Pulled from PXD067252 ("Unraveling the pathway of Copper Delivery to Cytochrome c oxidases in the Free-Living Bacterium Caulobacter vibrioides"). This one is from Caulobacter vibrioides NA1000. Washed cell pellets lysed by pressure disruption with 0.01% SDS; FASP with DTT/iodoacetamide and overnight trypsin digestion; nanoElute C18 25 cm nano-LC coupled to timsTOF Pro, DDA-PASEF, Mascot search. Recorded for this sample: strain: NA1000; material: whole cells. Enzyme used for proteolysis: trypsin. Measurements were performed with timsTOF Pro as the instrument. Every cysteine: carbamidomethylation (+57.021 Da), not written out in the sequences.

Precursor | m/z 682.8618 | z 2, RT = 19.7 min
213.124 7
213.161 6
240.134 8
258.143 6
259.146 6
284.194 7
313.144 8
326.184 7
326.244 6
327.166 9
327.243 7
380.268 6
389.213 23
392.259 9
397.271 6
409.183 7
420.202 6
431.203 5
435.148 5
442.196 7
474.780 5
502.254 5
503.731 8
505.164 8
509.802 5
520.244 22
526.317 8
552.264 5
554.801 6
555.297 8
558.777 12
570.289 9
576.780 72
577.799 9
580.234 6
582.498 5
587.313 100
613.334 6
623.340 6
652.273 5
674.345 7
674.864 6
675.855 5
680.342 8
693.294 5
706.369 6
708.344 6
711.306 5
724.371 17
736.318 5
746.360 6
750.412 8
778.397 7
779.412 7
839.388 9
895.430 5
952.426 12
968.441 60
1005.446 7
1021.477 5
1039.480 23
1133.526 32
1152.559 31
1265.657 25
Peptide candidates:
  VLLAEDHPTNQK - 0.99
Modified residues: none
Molecular formula: C59H97N17O20
Theoretical neutral mass: 1363.7096 Da
Explained intensity: 60%
Bond coverage: 8 of 11
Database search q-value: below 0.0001
Precursor neutral mass: 1363.709 Da
Fragment matches:
| m/z | ion |
|---|---|
| 587.31 | y5 |
| 576.78 | y10 2+ |
| 968.44 | y8 |
| 1152.56 | y10 |
| 1265.66 | y11 |
| 1039.48 | y9 |
| 389.21 | y3 |
| 520.24 | y9 2+ |
| 724.37 | y6 |
| 570.29 | y5-NH3 |
| 839.39 | y7 |
| 526.32 | b5 |
| 750.41 | a7 |
| 778.40 | b7 |
| 674.35 | precursor-NH3 2+ |
| 706.37 | y6-H2O |
| 420.20 | y7 2+ |
| 623.34 | b6-H2O |
| 213.16 | b2 |
| 258.14 | y2-NH3 |
| 326.24 | b3 |
| 1021.48 | y9-H2O |